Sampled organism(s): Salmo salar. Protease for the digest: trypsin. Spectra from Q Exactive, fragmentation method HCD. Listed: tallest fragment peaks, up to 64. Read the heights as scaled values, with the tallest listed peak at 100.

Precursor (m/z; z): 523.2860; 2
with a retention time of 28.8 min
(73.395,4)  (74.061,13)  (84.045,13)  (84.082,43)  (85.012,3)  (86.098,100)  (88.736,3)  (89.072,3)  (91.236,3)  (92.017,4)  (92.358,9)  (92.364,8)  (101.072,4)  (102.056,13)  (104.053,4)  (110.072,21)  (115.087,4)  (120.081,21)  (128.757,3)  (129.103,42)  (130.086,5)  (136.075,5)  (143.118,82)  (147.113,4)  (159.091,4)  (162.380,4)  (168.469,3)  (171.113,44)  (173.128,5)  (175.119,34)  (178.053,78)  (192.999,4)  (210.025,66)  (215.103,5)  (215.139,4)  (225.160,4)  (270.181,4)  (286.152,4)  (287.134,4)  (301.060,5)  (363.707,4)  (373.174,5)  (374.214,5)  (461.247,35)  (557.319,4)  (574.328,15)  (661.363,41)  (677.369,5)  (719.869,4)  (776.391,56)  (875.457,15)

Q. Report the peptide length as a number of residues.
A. 10 amino acid residues.

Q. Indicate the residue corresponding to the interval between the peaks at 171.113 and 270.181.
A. Subtraction gives 99.068, which matches the residue mass of valine (V) (99.068).

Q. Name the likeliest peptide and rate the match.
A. GLVDSISAQR, 0.99

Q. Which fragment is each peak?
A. 84.05: imm(Q-17); 86.10: imm(L/I); 101.07: imm(Q); 143.12: a2; 171.11: b2; 175.12: y1; 215.10: int. VD; 270.18: b3; 286.15: y2-17; 287.13: int. SAQ; 374.21: y3; 461.25: y4; 574.33: y5; 661.36: y6; 776.39: y7; 875.46: y8

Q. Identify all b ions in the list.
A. b2 and b3.